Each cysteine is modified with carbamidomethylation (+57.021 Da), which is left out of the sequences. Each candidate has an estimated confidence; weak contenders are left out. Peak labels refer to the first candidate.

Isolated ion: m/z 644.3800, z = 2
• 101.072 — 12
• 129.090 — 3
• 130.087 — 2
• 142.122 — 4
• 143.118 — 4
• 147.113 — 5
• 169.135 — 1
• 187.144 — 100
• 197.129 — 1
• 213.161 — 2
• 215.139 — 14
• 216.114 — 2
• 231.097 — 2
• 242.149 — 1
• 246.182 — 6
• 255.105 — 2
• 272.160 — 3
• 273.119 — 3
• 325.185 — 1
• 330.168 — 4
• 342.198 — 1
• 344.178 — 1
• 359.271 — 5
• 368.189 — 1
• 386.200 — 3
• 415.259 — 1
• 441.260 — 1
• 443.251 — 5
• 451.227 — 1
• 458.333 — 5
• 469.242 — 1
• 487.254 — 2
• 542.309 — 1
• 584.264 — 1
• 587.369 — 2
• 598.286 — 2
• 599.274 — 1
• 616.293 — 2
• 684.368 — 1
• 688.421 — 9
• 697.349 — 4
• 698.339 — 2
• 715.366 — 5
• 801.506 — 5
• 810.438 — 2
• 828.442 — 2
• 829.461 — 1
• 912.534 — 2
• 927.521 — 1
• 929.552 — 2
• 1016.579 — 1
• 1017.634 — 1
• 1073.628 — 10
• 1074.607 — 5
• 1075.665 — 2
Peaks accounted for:
* 147.113 = y(1)
* 246.182 = y(2)
* 359.271 = y(3)
* 458.333 = y(4)
* 587.369 = y(5)
* 688.421 = y(6)
* 801.506 = y(7)
* 929.552 = y(8)
* 1016.579 = y(9)
* 1073.628 = y(10)
* 215.139 = b(2)
* 272.160 = b(3)
* 487.254 = b(5)
* 130.087 = y(1)-NH3
* 912.534 = y(8)-NH3
* 197.129 = b(2)-H2O
* 469.242 = b(5)-H2O
* 684.368 = b(7)-NH3
* 187.144 = a(2)
* 213.161 = int(VI)
* 231.097 = int(TE)
* 242.149 = int(QI)
* 273.119 = int(GSQ)
* 330.168 = int(TEV)
* 386.200 = int(IGSQ)
* 443.251 = int(ITEV)
* 101.072 = Q immonium
Leading candidate: TIGSQITEVIVK
Confidence in the match: 0.99
Mods: none | Molecular formula: C57H102N14O19 | Monoisotopic mass: 1286.7446 Da | Mass error: +0.7 ppm | Explained intensity: 78% | Cleavages seen: 10 of 11 | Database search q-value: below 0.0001 | Source protein: Oligopeptide transport ATP-binding protein AmiE (amiE, P0A2U8) | Location: 113-124 | Measured neutral mass: 1286.745 Da

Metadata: Source species: Streptococcus pneumoniae TIGR4. Sample details: strain: TIGR4; material: purified 70S ribosome; genotype: wild type; extract: in-gel trypsin digest, three gel slices. Proteolysis: trypsin. Mass spectrometer: Q Exactive HF.